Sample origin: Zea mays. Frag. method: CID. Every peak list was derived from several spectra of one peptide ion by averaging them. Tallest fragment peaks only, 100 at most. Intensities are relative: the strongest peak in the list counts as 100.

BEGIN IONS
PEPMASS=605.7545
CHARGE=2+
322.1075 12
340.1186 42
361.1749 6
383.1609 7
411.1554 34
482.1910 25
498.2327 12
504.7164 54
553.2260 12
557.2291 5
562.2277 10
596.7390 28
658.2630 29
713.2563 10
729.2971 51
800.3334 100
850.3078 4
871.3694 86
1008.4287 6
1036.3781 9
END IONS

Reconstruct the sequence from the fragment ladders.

Precursor neutral mass is 1209.494 Da (m/z 605.7545, charge state 2+).

Stepping through the y ions from the C-terminus, beginning from water plus a proton (19.018):
y(n) 361.1749: +342.1571 = an unresolved gap
y(n) 498.2327: +137.0578 = H
y(n) 658.2630: +160.0303 = perhaps C + G (order unknown)
y(n) 729.2971: +71.0341 = A
y(n) 800.3334: +71.0363 = A
y(n) 871.3694: +71.0360 = A
y(n) 1008.4287: +137.0593 = H
From the final y ion to the whole peptide (MH+): 202.07 = perhaps A + M, or C + V, or D + S (order unknown)

b ladder (N-terminus first), start = proton (1.007):
b(n) 340.1186: +339.1113 = an unresolved gap
b(n) 411.1554: +71.0368 = A
b(n) 482.1910: +71.0356 = A
b(n) 553.2260: +71.0350 = A
b(n) 713.2563: +160.0303 = perhaps C + G (order unknown)
b(n) 850.3078: +137.0515 = H
b(n) 1036.3781: +186.0703 = perhaps W, or A + D, or E + G (order unknown)
Mass difference, last b ion to MH+ minus H2O: 156.11 = R

The steps fix (202.07 Da)HAAA(160.0303 Da)H(186.0703 Da)R, where a mass stands for residues that they leave open.

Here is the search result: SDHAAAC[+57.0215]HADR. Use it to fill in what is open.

Gap 202.07 -> SD (202.059)
Gap 160.0303 -> C[+57.0215] (160.031)
Gap 186.0703 -> AD (186.064)
The whole peptide comes to 1209.495 Da, against 1209.494 measured.

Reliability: 99%
Ion assignments:
322.1075: b3-H2O
340.1186: b3
361.1749: y3
383.1609: a4
411.1554: b4
482.1910: b5
498.2327: y4
504.7164: y9++
553.2260: b6
562.2277: y10++
596.7390: prec-H2O++
658.2630: y5
713.2563: b7
729.2971: y6
800.3334: y7
850.3078: b8
871.3694: y8
1008.4287: y9
1036.3781: b10